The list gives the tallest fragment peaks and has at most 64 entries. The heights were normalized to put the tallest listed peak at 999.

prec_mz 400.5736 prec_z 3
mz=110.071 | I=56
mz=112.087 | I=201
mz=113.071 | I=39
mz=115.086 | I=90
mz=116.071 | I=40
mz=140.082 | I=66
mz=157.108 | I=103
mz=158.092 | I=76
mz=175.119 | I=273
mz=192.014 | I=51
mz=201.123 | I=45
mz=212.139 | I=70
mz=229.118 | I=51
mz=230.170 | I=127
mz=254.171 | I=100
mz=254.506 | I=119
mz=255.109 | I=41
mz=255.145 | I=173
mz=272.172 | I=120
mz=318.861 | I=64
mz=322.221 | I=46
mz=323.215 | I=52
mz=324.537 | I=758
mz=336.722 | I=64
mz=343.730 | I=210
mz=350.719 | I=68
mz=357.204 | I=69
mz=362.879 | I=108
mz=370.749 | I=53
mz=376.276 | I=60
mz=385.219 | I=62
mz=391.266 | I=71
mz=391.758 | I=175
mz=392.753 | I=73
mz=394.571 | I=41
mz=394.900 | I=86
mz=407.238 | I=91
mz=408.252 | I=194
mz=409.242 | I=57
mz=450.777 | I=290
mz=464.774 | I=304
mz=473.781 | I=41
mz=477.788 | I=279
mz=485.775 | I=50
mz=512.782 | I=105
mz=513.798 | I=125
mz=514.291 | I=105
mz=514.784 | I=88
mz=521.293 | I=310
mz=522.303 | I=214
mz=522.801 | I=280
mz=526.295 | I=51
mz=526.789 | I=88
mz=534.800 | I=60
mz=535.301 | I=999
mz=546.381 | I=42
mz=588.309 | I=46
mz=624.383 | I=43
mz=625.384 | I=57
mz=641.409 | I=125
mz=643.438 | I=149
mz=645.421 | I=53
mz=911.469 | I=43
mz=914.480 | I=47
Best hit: IDREGK[+229.1629]PR
Posterior probability: 0.95
Mods: a TMT 6/10/11-plex tag on K6
Formula: C48[13C]4H91N16[15N]O15
Calculated mass: 1198.6985 Da
Intensity explained: 51%
Bonds covered: 6 of 7
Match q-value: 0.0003
Protein match: Small ribosomal subunit protein eS12 (Rps12, P63323)
Taxon: Mus musculus
Residues the ladder does not order: G5-K6
Identified fragments: y1 (175.119), y2 (272.172), y4^2 (343.730), y5^2 (408.252), y6^3 (324.537), y7^3 (362.879), b2 (229.118), b3 (385.219), b6^2 (464.774), y1-18 (157.108), y1-17 (158.092), y2-17 (255.145), y6-17^2 (477.788), y7-17^2 (535.301), a2 (201.123), prec-18^3 (394.571), prec-17^3 (394.900), imm. R-17 (112.087), cleaved tag (230.170)

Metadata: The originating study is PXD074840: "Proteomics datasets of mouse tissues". The sample was taken from Mus musculus. The sample: strain: C57BL/6N; sex: male and female mixed in TMT set. The digest was prepared with trypsin. Spectra were acquired by HCD fragmentation; the instrument was Orbitrap Exploris 240.